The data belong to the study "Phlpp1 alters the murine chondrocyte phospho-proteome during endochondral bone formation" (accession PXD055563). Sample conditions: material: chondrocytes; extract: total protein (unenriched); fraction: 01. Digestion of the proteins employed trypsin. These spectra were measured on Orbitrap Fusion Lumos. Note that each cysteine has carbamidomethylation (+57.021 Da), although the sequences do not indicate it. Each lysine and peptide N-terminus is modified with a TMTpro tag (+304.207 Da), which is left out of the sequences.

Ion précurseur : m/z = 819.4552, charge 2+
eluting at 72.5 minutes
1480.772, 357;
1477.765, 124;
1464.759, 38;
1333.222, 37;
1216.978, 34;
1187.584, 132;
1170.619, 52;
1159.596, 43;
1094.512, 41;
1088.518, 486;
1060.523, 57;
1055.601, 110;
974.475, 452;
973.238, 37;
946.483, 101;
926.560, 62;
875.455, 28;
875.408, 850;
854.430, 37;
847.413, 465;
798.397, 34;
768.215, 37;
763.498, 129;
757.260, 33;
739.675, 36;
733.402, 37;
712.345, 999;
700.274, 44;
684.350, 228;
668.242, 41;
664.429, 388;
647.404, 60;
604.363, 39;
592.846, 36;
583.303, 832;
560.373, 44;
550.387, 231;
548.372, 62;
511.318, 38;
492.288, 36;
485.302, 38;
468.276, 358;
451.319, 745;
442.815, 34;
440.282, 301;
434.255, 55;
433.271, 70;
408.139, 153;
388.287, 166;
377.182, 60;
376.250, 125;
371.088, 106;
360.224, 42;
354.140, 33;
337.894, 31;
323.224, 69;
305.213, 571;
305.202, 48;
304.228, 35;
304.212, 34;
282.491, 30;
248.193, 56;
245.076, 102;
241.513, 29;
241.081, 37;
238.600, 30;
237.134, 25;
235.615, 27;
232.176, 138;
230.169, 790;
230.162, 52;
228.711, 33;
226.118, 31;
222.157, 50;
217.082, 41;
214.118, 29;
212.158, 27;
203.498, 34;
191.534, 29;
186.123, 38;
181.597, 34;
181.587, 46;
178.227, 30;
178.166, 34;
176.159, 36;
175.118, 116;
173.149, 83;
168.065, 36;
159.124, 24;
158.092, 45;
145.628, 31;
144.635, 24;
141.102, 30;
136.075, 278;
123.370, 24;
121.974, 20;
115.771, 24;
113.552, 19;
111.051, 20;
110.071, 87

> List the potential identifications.
YDEYVNVK - 99%

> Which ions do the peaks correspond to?
712.35 b3
875.41 b4
583.30 b2
451.32 y1
305.21 intact tag
1088.52 b6
847.41 a4
974.48 b5
664.43 y3
468.28 b1
440.28 a1
136.08 imm. Y
550.39 y2
684.35 a3
408.14 int. DEY
1187.58 b7
763.50 y4
1055.60 y6
245.08 int. DE
946.48 a5
926.56 y5
647.40 y3-NH3
377.18 int. YVN
1060.52 a6
1170.62 y7
1159.60 a7
217.08 int. DE-CO
186.12 int. VN-CO
214.12 int. VN

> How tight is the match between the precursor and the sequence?
The calculated m/z is 819.4552, so the error is 0.0 ppm.

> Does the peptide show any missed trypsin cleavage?
No site was missed.